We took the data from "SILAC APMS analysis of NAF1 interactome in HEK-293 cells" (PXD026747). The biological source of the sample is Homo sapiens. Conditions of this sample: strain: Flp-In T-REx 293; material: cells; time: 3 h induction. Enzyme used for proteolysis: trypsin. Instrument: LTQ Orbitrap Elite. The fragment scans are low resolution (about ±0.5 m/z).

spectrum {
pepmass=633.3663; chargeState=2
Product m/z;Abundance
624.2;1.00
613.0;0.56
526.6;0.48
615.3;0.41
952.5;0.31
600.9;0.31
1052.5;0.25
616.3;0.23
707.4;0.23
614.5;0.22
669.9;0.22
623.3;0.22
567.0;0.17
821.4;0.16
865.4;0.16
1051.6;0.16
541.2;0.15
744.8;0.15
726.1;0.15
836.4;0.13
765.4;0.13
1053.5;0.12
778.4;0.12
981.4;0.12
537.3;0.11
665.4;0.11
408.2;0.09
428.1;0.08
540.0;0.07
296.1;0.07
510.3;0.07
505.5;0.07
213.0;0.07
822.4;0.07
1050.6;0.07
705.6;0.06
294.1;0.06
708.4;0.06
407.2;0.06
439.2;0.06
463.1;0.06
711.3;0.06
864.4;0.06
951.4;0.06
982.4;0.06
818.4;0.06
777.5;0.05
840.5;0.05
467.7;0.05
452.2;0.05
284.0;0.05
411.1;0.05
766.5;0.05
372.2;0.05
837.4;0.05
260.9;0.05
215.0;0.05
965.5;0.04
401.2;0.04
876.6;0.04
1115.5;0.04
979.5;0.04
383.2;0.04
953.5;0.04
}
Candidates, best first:
#1 LTVSSLQESGLK[Label:2H(4)] - secure
Mods: a SILAC label on K12
Molecular formula: C54H92[2H]4N14O20
Calculated monoisotopic mass: 1264.7176 Da
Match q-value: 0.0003
Precursor neutral mass: 1264.718 Da
Order not shown by the fragments: L1-T2, S9-L11
Peak labels: 408.2 y4, 537.3 y5, 665.4 y6, 778.4 y7, 865.4 y8, 952.5 y9, 1051.6 y10, 526.6 y10(2+), 215.0 b2, 401.2 b4, 1115.5 b11, 296.1 b3-H2O, 383.2 b4-H2O, 711.3 b7-H2O, 840.5 b8-H2O, 624.2 p-H2O(2+), 953.5 y9 M+1